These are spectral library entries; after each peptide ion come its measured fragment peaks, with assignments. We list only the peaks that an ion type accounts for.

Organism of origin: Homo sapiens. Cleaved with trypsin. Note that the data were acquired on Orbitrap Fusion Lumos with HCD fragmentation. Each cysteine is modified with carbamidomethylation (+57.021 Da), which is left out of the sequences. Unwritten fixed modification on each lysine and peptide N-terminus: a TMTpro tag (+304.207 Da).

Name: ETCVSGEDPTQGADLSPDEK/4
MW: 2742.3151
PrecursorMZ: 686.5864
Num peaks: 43
171.113 5 int(PT-CO)
181.097 4 int(PT-H2O)
185.092 13 int(SP)
187.071 6 int(GE)
199.108 6 int(PT)
201.123 4 int(LS)
213.087 22 int(DP)
245.077 5 int(ED)
274.103 6 int(SGE)
302.098 7 int(GED)
305.214 6 whole tag
309.156 10 int(PTQ-H2O)
327.166 14 int(PTQ)
342.130 7 int(EDP)
372.151 8 int(QGAD)
387.720 8 y4-H2O++
389.130 12 int(SGED)
396.725 87 y4++
434.257 21 b1+
440.241 10 y5++
451.320 40 y1+
455.225 5 int(PTQGA)
517.295 7 b2-H2O+
535.305 19 b2+
562.352 7 y2-H2O+
570.252 23 int(PTQGAD)
580.363 48 y2+
667.341 11 a3+
695.336 72 b3+
695.389 48 y3+
766.409 11 a4+
781.405 7 y12++
792.442 100 y4+
794.403 44 b4+
879.474 35 y5+
881.436 23 b5+
938.457 11 b6+
992.557 7 y6+
1067.499 24 b7+
1107.584 8 y7+
1164.515 8 b8-H2O+
1182.525 62 b8+
1235.642 9 y9+
Confidence: 99%